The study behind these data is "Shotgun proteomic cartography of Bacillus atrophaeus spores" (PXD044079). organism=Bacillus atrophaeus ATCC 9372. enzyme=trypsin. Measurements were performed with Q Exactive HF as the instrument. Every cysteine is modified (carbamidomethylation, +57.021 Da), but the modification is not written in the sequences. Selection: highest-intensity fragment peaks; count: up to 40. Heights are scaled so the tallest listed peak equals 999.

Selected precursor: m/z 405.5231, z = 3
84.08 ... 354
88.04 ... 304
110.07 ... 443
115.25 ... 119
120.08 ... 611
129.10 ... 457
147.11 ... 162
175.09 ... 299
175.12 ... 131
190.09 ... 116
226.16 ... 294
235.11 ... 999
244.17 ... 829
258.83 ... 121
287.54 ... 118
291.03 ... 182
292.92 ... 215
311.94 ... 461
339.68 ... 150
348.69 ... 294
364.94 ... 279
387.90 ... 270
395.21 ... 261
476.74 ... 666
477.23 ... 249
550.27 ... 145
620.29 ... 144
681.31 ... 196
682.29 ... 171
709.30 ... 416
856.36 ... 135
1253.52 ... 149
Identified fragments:
y1 +K 147.11
y2 +P 244.17
y8++ 476.74
y9++ +F 550.27
y1-H2O 129.10
y2-H2O 226.16
a1 88.04
a2 235.11
K-NH3 immonium 84.08
H immonium 110.07
F immonium 120.08
Matches:
  DFDRGENHPK - good
Elemental formula: C51H75N17O18
Calculated monoisotopic mass: 1213.5476 Da
Precursor error: -0.1 ppm
Species: Bacillus atrophaeus
Precursor neutral mass: 1213.547 Da
Stretches of unproven order: D3-H8